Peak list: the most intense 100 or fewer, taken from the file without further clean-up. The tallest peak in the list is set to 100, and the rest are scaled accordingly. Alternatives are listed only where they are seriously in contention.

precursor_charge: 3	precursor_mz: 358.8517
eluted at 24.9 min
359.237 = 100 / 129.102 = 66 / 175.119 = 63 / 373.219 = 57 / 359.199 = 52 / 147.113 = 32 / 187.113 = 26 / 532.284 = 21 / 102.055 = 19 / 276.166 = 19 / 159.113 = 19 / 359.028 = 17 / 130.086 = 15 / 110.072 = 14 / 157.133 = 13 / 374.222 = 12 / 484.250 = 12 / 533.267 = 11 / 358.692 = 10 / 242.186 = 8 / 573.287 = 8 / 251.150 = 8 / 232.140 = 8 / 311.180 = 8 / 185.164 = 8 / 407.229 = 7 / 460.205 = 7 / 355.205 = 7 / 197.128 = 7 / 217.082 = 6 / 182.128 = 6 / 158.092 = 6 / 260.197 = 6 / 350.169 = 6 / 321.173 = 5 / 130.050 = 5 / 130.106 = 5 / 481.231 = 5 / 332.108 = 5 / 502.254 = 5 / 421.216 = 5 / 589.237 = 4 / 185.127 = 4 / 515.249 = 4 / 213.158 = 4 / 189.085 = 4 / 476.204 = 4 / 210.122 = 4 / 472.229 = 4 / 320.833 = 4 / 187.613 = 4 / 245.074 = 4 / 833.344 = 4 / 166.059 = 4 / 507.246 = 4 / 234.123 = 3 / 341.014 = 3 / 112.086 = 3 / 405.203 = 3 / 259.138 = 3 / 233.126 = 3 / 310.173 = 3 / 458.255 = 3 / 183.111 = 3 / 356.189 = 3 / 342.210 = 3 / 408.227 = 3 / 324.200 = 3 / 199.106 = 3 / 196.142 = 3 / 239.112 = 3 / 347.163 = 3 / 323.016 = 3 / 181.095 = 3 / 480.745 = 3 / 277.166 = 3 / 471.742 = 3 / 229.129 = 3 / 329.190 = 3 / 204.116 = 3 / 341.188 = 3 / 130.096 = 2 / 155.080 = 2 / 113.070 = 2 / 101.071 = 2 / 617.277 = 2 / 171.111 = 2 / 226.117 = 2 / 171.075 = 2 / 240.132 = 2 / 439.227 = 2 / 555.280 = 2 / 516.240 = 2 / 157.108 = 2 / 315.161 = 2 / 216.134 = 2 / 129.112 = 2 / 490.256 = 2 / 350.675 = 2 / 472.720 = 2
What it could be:
1. LKSEDEPTR | very high
Molecular formula: C44H75N13O18
Calculated mass: 1073.5353 Da
Share of listed intensity explained: 32%
Cleavages seen: 7 of 8
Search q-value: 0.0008
Residues the ladder does not order: S3-E4
Assignments: 175.119 is y_1; 373.219 is y_3; 187.113 is y_3 2+; 102.055 is imm(E); 276.166 is y_2; 374.222 is y_3 13C; 484.250 is y_4-H2O; 242.186 is b_2; 573.287 is b_5; 460.205 is int(KSED); 355.205 is y_3-H2O; 158.092 is y_1-NH3; 481.231 is y_8 2+; 332.108 is int(SED); 472.229 is y_8-H2O 2+; 187.613 is y_3 2+ 13C; 112.086 is imm(R-NH3); 259.138 is y_2-NH3; 458.255 is b_4; 356.189 is y_3-NH3; 555.280 is b_5-H2O; 157.108 is y_1-H2O; 129.112 is imm(R); 472.720 is y_8-NH3 2+

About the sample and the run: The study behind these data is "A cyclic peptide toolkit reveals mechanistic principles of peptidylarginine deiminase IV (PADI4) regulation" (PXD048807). The sample under study is from Mus musculus. Enzyme used for proteolysis: trypsin. How were the spectra acquired? On Q Exactive, using HCD.